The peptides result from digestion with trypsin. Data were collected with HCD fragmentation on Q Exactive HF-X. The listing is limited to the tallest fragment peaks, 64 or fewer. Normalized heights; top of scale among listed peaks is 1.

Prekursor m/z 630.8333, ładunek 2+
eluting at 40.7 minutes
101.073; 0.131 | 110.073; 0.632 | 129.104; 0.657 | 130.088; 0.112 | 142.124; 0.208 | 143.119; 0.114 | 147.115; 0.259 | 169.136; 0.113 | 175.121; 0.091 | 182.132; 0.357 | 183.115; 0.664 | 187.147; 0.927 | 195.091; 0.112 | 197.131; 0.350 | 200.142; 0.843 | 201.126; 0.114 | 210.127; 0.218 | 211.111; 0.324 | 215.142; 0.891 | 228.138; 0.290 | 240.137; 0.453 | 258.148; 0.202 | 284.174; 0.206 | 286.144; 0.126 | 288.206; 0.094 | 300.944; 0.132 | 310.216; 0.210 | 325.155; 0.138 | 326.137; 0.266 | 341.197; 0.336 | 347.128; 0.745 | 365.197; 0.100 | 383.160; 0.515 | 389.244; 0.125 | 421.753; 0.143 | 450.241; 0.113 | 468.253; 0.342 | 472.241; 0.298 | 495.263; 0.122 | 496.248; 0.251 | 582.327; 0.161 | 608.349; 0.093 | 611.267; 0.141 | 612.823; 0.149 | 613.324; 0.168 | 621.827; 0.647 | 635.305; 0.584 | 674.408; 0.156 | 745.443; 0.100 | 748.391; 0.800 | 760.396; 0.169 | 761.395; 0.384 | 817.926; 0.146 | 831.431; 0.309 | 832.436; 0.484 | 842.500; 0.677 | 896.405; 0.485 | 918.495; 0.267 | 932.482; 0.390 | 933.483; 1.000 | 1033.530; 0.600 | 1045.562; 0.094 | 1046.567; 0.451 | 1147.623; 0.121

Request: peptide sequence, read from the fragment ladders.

In neutral form, the 2+ precursor at m/z 630.8333 has a mass of 1259.652 Da.

y-ion ladder, read starting at the C-terminus, from H2O plus a proton (19.018):
y1 147.115: +128.097 = K
y2 284.174: +137.059 = H
y3 341.197: +57.023 = G
y4 472.241: +131.044 = M
y5 635.305: +163.064 = Y
y6 748.391: +113.086 = L/I
y8 918.495: +170.104 = a gap that fits A + V, or G + L/I (order open)
y9 1033.530: +115.035 = D
Gap between the last y ion and the whole peptide (MH+): 227.13 = a gap that fits A + R, or L/I + N, or Q + V (order open)

Partial sequence: [227.13 Da]D[170.104 Da]LYMGHK. Mass does not tell L from I, so L stands for either.

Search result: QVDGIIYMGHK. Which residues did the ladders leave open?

QV accounts for the 227.13 gap (calc. 227.127).
GI accounts for the 170.104 gap (calc. 170.106).
Calculated mass 1259.633 Da; observed 1259.652 Da.

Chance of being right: 0.99
Peak annotations: 147.115 y1, 284.174 y2, 341.197 y3, 472.241 y4, 635.305 y5, 748.391 y6, 918.495 y8, 1033.530 y9, 228.138 b2, 129.104 y1-H2O, 130.088 y1-NH3, 210.127 b2-H2O, 211.111 b2-NH3, 325.155 b3-H2O, 326.137 b3-NH3, 383.160 b4-NH3, 495.263 b5-H2O, 496.248 b5-NH3, 608.349 b6-H2O, 101.073 a1, 200.142 a2, 621.827 precursor-H2O^2, 286.144 int. DGI, 110.073 imm(H)